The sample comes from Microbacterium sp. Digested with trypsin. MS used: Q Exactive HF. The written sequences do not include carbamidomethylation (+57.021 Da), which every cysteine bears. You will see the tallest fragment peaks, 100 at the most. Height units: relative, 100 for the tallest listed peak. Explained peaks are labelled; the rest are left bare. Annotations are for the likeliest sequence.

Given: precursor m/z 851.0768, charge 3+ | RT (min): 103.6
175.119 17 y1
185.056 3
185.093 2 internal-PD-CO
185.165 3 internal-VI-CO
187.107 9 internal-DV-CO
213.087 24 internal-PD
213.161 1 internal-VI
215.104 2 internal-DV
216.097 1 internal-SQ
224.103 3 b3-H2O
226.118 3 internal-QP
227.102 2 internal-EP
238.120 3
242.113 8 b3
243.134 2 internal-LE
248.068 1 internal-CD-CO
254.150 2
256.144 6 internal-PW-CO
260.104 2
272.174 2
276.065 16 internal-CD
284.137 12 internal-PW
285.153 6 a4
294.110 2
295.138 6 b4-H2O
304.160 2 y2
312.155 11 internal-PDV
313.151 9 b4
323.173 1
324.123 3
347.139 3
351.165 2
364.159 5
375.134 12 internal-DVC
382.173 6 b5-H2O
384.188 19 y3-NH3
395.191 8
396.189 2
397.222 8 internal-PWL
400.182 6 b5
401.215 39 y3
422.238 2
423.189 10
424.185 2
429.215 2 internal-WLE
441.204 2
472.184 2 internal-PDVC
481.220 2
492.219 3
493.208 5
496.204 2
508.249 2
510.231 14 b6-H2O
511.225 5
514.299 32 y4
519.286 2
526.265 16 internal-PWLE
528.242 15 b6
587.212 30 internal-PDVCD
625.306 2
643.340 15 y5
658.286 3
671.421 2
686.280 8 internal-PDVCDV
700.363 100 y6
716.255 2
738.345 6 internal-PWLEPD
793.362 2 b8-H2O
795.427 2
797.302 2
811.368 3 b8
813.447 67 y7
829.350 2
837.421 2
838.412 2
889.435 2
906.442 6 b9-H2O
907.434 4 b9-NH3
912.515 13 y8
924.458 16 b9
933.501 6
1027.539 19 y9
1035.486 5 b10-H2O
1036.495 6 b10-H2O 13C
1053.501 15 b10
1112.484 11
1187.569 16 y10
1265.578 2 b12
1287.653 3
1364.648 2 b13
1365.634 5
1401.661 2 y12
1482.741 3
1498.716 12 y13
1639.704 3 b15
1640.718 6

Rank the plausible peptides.
SGPASQPWLEPDVCDVIGELPER
Posterior probability: 99%
Next best: n/a